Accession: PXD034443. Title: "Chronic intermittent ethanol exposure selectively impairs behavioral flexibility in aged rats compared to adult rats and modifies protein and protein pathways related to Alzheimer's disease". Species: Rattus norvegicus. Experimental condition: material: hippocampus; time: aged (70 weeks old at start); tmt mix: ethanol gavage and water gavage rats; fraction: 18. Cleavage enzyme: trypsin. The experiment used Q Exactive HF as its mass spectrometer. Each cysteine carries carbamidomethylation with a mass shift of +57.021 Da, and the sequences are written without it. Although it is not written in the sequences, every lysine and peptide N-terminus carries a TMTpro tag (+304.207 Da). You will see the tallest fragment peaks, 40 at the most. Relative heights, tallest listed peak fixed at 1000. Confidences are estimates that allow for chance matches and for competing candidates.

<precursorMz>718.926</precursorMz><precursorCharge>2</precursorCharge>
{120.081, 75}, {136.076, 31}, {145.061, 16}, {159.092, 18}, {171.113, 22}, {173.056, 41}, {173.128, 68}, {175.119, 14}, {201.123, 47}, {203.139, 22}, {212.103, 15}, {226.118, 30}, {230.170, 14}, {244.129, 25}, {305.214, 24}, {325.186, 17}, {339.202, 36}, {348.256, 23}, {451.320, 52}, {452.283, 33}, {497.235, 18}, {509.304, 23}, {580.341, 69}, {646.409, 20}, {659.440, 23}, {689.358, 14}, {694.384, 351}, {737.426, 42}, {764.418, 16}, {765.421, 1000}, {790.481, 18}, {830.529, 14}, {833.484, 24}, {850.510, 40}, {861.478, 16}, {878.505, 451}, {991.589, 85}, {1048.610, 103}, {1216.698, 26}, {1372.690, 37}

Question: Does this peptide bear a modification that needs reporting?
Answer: No, nothing to report.

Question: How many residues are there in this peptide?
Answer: Number of residues: 12.

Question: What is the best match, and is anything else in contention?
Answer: FGANAILGVSLA, 99%

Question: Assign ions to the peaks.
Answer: 203.139 -> y2 | 452.283 -> b1 | 509.304 -> b2 | 580.341 -> b3 | 694.384 -> b4 | 765.421 -> b5 | 878.505 -> b6 | 991.589 -> b7 | 1048.610 -> b8 | 861.478 -> b6-NH3 | 1216.698 -> b10-H2O | 737.426 -> a5 | 850.510 -> a6 | 171.113 -> LG internal | 173.128 -> SL-CO internal | 201.123 -> SL internal | 226.118 -> GVS-H2O internal | 244.129 -> GVS internal | 120.081 -> imm. F | 305.214 -> cleaved tag

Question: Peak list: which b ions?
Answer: b1, b2, b3, b4, b5, b6, b7 and b8.

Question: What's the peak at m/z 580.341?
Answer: You are looking at b3 at m/z 580.341, which corresponds to the first 3 residues (FGA), charge 1+.